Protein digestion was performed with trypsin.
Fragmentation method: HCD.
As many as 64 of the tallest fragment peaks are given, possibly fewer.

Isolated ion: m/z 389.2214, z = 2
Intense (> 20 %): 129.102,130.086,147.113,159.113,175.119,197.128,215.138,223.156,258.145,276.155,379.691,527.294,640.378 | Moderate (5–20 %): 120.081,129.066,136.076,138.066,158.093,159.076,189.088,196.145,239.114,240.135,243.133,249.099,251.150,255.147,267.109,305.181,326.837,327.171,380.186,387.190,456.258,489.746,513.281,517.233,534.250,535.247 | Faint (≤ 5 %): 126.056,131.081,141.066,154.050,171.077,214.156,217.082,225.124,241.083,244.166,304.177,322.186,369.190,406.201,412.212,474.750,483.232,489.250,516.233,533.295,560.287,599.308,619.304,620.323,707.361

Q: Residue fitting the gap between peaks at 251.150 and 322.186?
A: Between the peaks lies a gap of 71.036, matching alanine (A), for which the residue mass is 71.037.

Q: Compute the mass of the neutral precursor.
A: 776.428 Da, the result of (m/z minus 1.00728) times 2.

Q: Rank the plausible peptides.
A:
#1 HLAPSPR - 0.95

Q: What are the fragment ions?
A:
y1 +R: 175.119
y4 +PSP: 456.258
y5 +A: 527.294
y6 +L: 640.378
b2 +HL: 251.150
b3 +A: 322.186
y1-NH3: 158.093
y2-NH3: 255.147
b3-H2O: 304.177
a2: 223.156